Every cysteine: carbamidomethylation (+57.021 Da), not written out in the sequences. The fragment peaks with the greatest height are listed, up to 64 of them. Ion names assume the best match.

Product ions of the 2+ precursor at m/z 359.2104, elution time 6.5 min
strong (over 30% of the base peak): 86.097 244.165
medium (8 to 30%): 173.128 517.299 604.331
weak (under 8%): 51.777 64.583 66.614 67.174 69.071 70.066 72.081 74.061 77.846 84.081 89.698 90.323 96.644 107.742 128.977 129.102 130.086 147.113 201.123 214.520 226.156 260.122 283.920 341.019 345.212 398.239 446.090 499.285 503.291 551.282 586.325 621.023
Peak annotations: 147.113 (y1); 244.165 (y2); 345.212 (y3); 517.299 (y5); 604.331 (y6); 201.123 (b2); 129.102 (y1-18); 130.086 (y1-17); 226.156 (y2-18); 398.239 (y4-18); 499.285 (y5-18); 586.325 (y6-18); 173.128 (a2); 260.122 (internal STA); 70.066 (immonium P); 74.061 (immonium T); 84.081 (immonium K-17); 86.097 (immonium L/I)
Sequence: ISTATPK
Match confidence: high
Error: -0.8 ppm
Cleavages seen: 5 of 6
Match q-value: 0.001
Neutral mass: 716.406 Da

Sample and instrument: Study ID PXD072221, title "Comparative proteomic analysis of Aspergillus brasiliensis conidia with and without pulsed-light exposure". Biological source: Aspergillus brasiliensis CBS 101740. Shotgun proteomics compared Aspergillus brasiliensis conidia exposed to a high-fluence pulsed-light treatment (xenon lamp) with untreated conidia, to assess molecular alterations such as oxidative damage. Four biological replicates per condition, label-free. The sample: strain: CBS 101740; material: conidia; treatment: untreated control; dose: 0 J/cm2. Protease for the digest: trypsin. Recorded on Q Exactive HF.